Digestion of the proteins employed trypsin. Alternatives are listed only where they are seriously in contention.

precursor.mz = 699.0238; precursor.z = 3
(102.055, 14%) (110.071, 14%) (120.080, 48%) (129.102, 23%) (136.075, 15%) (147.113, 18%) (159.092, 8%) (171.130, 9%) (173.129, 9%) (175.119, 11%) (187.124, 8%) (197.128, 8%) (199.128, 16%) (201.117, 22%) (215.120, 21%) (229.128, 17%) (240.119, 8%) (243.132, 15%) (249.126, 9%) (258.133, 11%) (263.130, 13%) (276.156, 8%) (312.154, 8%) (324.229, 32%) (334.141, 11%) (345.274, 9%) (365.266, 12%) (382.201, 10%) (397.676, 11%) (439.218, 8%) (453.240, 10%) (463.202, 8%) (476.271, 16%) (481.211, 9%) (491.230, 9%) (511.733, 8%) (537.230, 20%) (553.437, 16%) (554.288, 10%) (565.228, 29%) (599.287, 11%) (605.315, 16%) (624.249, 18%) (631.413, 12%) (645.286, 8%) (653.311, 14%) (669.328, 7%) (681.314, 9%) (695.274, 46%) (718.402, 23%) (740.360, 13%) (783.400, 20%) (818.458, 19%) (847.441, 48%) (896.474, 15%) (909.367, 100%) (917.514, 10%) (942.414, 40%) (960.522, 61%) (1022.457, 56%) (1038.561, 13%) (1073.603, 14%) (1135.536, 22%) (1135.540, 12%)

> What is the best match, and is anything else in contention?
HNGEADAVDLLLEIESIEK
Confidence: confident
Other possibilities: none in contention

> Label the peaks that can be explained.
  909.37 b9
  960.52 y8
  1022.46 b10
  847.44 y7
  695.27 b7
  718.40 y6
  129.10 y1-H2O
  1135.54 b11
  147.11 y1
  476.27 y4
  605.32 y5
  243.13 internal LE
  110.07 immonium H
  102.06 immonium E
  1073.60 y9
  397.68 b8++
  511.73 b10++
  276.16 y2

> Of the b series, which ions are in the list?
b7, b8, b9, b10 and b11.